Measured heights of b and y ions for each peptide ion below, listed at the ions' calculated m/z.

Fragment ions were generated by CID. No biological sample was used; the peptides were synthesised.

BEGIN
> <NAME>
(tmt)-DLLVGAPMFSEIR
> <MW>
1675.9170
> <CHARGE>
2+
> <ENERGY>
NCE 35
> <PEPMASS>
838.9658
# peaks
288.203:8% y_2
345.197:35% b_1
458.281:37% b_2
504.278:2% y_4
553.787:1% y_10++
571.365:68% b_3
651.346:4% y_5
670.434:49% b_4
727.455:44% b_5
782.387:3% y_6
798.492:53% b_6
879.439:50% y_7
950.476:14% y_8
1007.498:100% y_9
1026.586:8% b_8
1106.566:56% y_10
1173.654:5% b_9
1219.650:28% y_11
1260.686:1% b_10
1332.734:20% y_12
1389.729:18% b_11
1502.813:7% b_12
END

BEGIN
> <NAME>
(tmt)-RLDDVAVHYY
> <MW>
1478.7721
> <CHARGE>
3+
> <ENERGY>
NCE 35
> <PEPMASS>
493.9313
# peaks
182.081:1% y_1
307.695:12% b_3++
345.145:18% y_2
365.208:13% b_4++
414.742:2% b_5++
433.706:31% y_7++
450.261:10% b_6++
482.203:3% y_3
499.355:22% b_2
568.325:100% b_8++
649.856:3% b_9++
751.377:2% y_6
866.404:2% y_7
899.515:1% b_6
998.583:7% b_7
END

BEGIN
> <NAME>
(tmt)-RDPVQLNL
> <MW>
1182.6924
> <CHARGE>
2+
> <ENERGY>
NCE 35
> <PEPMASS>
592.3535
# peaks
246.145:2% y_2
349.213:2% b_4++
359.229:2% y_3
386.271:4% b_1
413.243:20% b_5++
469.785:14% b_6++
487.287:3% y_4
501.298:49% b_2
526.806:100% b_7++
586.356:3% y_5
683.409:25% y_6
697.419:5% b_4
798.436:1% y_7
825.478:7% b_5
938.562:5% b_6
1052.605:1% b_7
END

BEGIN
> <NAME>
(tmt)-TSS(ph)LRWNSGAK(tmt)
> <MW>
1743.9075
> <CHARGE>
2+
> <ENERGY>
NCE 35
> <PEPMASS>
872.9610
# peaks
331.218:7% b_1
353.208:1% y_5++
376.276:53% y_1
418.250:5% b_2
427.720:4% b_5++
446.248:7% y_6++
447.313:10% y_2
504.334:8% y_3
520.760:1% b_6++
524.298:2% y_7++
577.781:3% b_7++
580.841:7% y_8++
585.248:2% b_3
591.366:13% y_4
621.297:8% b_8++
649.808:6% b_9++
664.340:3% y_9++
685.327:46% b_10++
698.332:7% b_4
705.409:14% y_5
707.856:5% y_10++
854.433:100% b_5
891.489:20% y_6
1040.513:4% b_6
1047.590:12% y_7
1154.556:5% b_7
1160.674:30% y_8
1241.588:1% b_8
1298.609:2% b_9
1327.672:5% y_9
1369.646:14% b_10
1414.704:2% y_10
END

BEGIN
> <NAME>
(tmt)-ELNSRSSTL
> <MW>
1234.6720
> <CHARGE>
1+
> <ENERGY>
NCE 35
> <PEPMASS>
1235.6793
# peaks
359.213:2% b_1
472.297:2% b_2
563.315:7% y_5
586.340:14% b_3
673.372:7% b_4
764.390:9% y_7
829.473:28% b_5
877.474:100% y_8
916.505:6% b_6
1003.537:4% b_7
1104.585:43% b_8
END

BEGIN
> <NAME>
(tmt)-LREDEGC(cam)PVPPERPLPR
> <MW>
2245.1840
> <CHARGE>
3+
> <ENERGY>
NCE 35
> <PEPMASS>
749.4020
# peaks
319.708:17% y_5++
343.254:4% b_1
372.216:8% b_4++
384.230:2% y_6++
385.256:4% y_3
432.756:4% y_7++
436.737:8% b_5++
481.283:29% y_8++
482.309:21% y_4
499.355:12% b_2
530.817:4% y_9++
545.263:8% b_7++
579.343:25% y_10++
593.790:46% b_8++
628.398:15% b_3
638.410:15% y_5
643.324:77% b_9++
659.358:25% y_11++
687.869:81% y_12++
691.850:35% b_10++
740.377:100% b_11++
752.390:4% y_13++
767.452:8% y_6
804.898:12% b_12++
809.904:17% y_14++
864.505:8% y_7
872.468:21% b_5
874.425:23% y_15++
882.949:17% b_13++
929.489:8% b_6
931.475:4% b_14++
952.476:8% y_16++
961.558:27% y_8
988.017:12% b_15++
1036.543:40% b_16++
1060.626:2% y_9
1089.520:6% b_7
1157.679:2% y_10
1285.641:12% b_9
1608.789:8% b_12
END

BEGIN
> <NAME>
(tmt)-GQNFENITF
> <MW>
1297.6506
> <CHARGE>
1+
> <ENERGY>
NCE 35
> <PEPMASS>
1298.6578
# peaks
415.250:3% b_2
529.293:9% b_3
676.362:14% b_4
805.404:35% b_5
919.447:91% b_6
1032.531:100% b_7
1133.579:50% b_8
END

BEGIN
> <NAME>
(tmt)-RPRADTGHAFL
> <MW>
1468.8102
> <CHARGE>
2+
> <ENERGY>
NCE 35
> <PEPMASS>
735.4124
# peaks
386.271:18% b_1
413.248:8% b_5++
463.772:1% b_6++
483.324:3% b_2
487.266:10% y_4
492.283:3% b_7++
494.254:1% y_9++
544.288:8% y_5
560.812:26% b_8++
596.331:43% b_9++
639.425:25% b_3
645.336:67% y_6
669.865:52% b_10++
710.462:8% b_4
760.362:3% y_7
825.489:100% b_5
831.400:6% y_8
926.537:6% b_6
983.558:3% b_7
1084.553:45% y_10
END

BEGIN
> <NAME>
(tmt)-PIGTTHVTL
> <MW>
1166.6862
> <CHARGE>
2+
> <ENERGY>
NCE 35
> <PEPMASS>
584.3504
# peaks
233.150:1% y_2
285.666:1% y_5++
327.223:2% b_1
332.218:2% y_3
364.701:1% y_7++
418.745:72% b_6++
440.307:3% b_2
468.279:55% b_7++
469.277:40% y_4
497.328:13% b_3
518.803:100% b_8++
570.325:13% y_5
598.376:1% b_4
671.372:1% y_6
699.424:8% b_5
728.394:1% y_7
836.483:12% b_6
935.551:3% b_7
END

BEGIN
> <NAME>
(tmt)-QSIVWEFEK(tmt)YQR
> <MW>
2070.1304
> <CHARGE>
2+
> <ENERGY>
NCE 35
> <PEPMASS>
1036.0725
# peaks
358.229:22% b_1
445.261:30% b_2
466.241:6% y_3
550.309:2% y_6++
558.345:43% b_3
614.830:1% y_7++
657.413:63% b_4
707.869:3% y_8++
757.404:7% y_9++
803.456:4% b_9++
813.946:3% y_10++
823.499:63% y_4
843.493:22% b_5
857.462:18% y_11++
884.987:7% b_10++
949.017:43% b_11++
952.541:15% y_5
972.535:100% b_6
1099.610:50% y_6
1119.604:10% b_7
1228.652:33% y_7
1248.646:40% b_8
1414.732:87% y_8
1513.800:66% y_9
1605.904:6% b_9
1626.884:13% y_10
1713.916:44% y_11
1768.967:4% b_10
1897.026:10% b_11
END

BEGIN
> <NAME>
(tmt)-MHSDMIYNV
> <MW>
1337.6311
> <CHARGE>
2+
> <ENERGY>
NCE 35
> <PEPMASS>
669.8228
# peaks
232.129:2% y_2
350.668:1% b_4++
395.193:6% y_3
416.188:6% b_5++
472.730:21% b_6++
498.270:2% b_2
508.277:1% y_4
554.262:18% b_7++
611.283:100% b_8++
639.317:1% y_5
700.329:2% b_4
831.369:5% b_5
944.453:22% b_6
1107.516:9% b_7
END

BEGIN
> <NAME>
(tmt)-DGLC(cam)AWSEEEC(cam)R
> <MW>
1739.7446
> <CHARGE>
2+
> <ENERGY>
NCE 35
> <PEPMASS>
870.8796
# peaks
335.150:94% y_2
345.197:100% b_1
402.219:28% b_2
464.192:35% y_3
515.303:53% b_3
593.235:47% y_4
613.732:5% y_9++
670.274:3% y_10++
675.333:52% b_4
722.277:27% y_5
746.370:77% b_5
809.309:49% y_6
932.450:58% b_6
995.389:35% y_7
1019.482:70% b_7
1066.426:22% y_8
1148.524:39% b_8
1226.457:15% y_9
1277.567:16% b_9
1339.541:9% y_10
1396.562:41% y_11
1406.610:24% b_10
1566.640:29% b_11
END

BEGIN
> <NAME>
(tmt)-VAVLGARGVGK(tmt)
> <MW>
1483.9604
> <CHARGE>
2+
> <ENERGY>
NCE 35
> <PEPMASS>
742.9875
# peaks
329.239:53% b_1
376.276:71% y_1
400.276:77% b_2
433.297:26% y_2
437.277:1% y_7++
477.308:14% b_8++
493.819:7% y_8++
499.344:100% b_3
526.843:23% b_9++
532.366:11% y_3
543.353:33% y_9++
555.353:30% b_10++
578.872:34% y_10++
589.387:81% y_4
612.428:80% b_4
669.450:70% b_5
740.487:1% b_6
745.488:6% y_5
816.525:26% y_6
873.547:89% y_7
896.588:34% b_7
953.609:7% b_8
986.631:64% y_8
1052.678:23% b_9
1085.699:31% y_9
1109.699:30% b_10
1156.736:80% y_10
END